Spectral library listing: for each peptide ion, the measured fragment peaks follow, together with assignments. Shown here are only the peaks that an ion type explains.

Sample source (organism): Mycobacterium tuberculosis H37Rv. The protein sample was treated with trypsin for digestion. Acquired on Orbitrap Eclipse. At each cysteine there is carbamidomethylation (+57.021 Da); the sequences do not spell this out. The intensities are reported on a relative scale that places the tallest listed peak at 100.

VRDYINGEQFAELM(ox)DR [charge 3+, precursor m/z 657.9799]
```
120.080, 100.0% = b2-NH3++
136.075, 33.6% = Imm-Y
175.118, 65.8% = y1
371.199, 20.6% = b3
486.264, 19.6% = y4-CH4SO
504.230, 18.3% = y8-H2O++
534.267, 30.5% = b4
550.267, 24.8% = y4
647.351, 45.0% = b5
679.306, 42.7% = y5
750.343, 57.8% = y6
761.390, 23.5% = b6
818.421, 38.6% = b7
833.408, 32.8% = y7-CH4SO
897.407, 30.3% = y7
947.459, 49.3% = b8
1075.513, 43.7% = b9
```
Conf.: 99%

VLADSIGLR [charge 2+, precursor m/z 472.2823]
```
158.093, 6.3% = y1-NH3
175.119, 29.0% = y1
185.165, 53.9% = a2
213.160, 16.3% = b2
271.179, 3.4% = y2-NH3
274.102, 4.3% = internal ADS
300.157, 4.1% = internal LAD
328.197, 4.7% = y3-NH3
345.225, 11.8% = y3
458.311, 4.4% = y4
545.343, 39.4% = y5
660.369, 27.4% = y6
731.408, 100.0% = y7
844.490, 19.5% = y8
```
Conf.: 99%

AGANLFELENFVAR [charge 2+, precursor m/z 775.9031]
```
120.080, 7.3% = Imm-F
129.065, 2.8% = b2
158.092, 2.1% = y1-NH3
175.118, 10.0% = y1
186.087, 6.1% = internal AN
200.102, 4.8% = b3
200.138, 6.6% = internal NL-CO
228.133, 4.8% = internal NL
233.165, 2.1% = internal LF-CO
243.108, 5.4% = internal GAN
244.092, 2.3% = internal EN
246.155, 6.7% = y2
261.159, 2.1% = internal LF
277.117, 2.4% = internal FE
286.152, 3.0% = a4
297.119, 3.1% = b4-NH3
299.171, 4.2% = internal ANL
314.145, 14.6% = b4
328.196, 3.1% = y3-NH3
345.224, 4.2% = y3
356.193, 4.9% = internal GANL
399.235, 10.8% = a5
410.203, 9.3% = b5-NH3
427.231, 12.3% = b5
492.293, 4.9% = y4
557.273, 3.9% = b6-NH3
574.300, 2.7% = b6
606.336, 14.6% = y5
686.320, 3.0% = b7-NH3
703.348, 2.9% = b7
735.379, 23.9% = y6
848.464, 40.3% = y7
959.494, 7.3% = y8-H2O
977.507, 60.5% = y8
1106.560, 2.5% = y9-H2O
1107.559, 3.8% = y9-NH3
1124.576, 100.0% = y9
1237.660, 17.4% = y10
1351.699, 3.5% = y11
```
Conf.: 99%

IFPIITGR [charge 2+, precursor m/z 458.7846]
```
120.081, 35.1% = Imm-F
158.092, 4.6% = y1-NH3
175.119, 17.2% = y1
183.150, 53.8% = internal PI-CO
211.144, 22.9% = internal PI
215.116, 2.1% = y2-NH3
215.139, 2.4% = internal IT
217.135, 1.9% = internal FP-CO
232.143, 3.3% = y2
233.165, 29.4% = a2
245.130, 2.0% = internal FP
261.160, 5.9% = b2
316.162, 5.6% = y3-NH3
324.230, 6.2% = internal PII
328.709, 25.1% = y6++
333.190, 14.0% = y3
429.247, 4.0% = y4-NH3
446.273, 83.1% = y4
559.358, 39.2% = y5
639.379, 4.1% = y6-NH3
656.410, 100.0% = y6
803.477, 2.9% = y7
```
Conf.: 99%

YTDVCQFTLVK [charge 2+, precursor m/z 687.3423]
```
120.081, 30.8% = Imm-F
129.102, 22.3% = y1-H2O
130.086, 16.5% = y1-NH3
136.076, 100.0% = Imm-Y
147.113, 24.3% = y1
237.123, 47.6% = a2
246.181, 11.2% = y2
247.108, 11.2% = b2-H2O
265.118, 13.5% = b2
359.262, 9.7% = y3
362.135, 15.1% = b3-H2O
380.146, 27.1% = b3
460.315, 17.9% = y4
537.211, 10.9% = internal CQFT
607.388, 14.0% = y5
735.442, 10.2% = y6
895.474, 43.5% = y7
1109.568, 27.2% = y9
```
Conf.: 99%

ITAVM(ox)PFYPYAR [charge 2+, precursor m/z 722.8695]
```
120.081, 15.4% = Imm-F
136.076, 11.4% = Imm-Y
158.092, 10.6% = y1-NH3
175.119, 33.4% = y1
187.144, 8.7% = a2
197.129, 18.8% = b2-H2O
215.139, 11.5% = b2
268.166, 26.2% = b3-H2O
385.244, 6.8% = b4
489.247, 10.3% = y4-NH3
506.274, 19.9% = y4
669.337, 7.0% = y5
816.410, 8.8% = y6
913.459, 100.0% = y7
996.496, 25.6% = y8-CH4SO
1060.495, 10.3% = y8
1095.564, 8.1% = y9-CH4SO
1166.608, 8.5% = y10-CH4SO
```
Conf.: 99%